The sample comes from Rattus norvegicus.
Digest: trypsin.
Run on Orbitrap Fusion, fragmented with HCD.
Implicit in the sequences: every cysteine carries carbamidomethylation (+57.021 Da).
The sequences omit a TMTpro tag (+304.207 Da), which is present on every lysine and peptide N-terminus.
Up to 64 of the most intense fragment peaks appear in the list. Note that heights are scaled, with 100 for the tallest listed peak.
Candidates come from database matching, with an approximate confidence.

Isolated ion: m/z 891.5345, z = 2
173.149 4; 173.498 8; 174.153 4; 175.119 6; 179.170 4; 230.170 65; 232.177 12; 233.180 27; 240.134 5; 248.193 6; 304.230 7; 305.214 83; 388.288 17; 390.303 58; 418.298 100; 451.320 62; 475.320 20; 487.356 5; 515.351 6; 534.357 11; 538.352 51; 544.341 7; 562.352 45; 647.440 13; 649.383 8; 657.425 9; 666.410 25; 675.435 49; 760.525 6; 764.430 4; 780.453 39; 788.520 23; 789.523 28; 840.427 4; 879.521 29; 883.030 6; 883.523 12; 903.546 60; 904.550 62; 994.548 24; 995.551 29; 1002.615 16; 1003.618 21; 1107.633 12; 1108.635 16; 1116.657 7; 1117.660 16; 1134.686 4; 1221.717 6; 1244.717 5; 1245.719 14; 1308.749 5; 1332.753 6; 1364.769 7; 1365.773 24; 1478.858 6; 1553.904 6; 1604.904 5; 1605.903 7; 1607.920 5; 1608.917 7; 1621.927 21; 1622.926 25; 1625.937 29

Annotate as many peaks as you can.
y1+ (451.320); y2+ (538.352); y3+ (666.410); y4+ (780.453); y5+ (879.521); y6+ (994.548); y7+ (1107.633); y10+ (1364.769); b1+ (418.298); b2+ (475.320); b3+ (562.352); b4+ (675.435); b5+ (788.520); b6+ (903.546); b7+ (1002.615); b8+ (1116.657); b9+ (1244.717); y3-NH3+ (649.383); b3-H2O+ (544.341); b4-H2O+ (657.425); a1+ (390.303); a3+ (534.357); a4+ (647.440); a5+ (760.525); whole tag (305.214); b6+ M+1 (904.550); y6+ M+1 (995.551); y7+ M+1 (1108.635)

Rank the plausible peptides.
* IGSLIDVNQSK: 99%

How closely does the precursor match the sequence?
Calculation gives m/z 891.5345, hence an error of 0.0 ppm.

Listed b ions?
b1, b2, b3, b4, b5, b6, b7, b8 and b9.

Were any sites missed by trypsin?
Missed cleavages: none.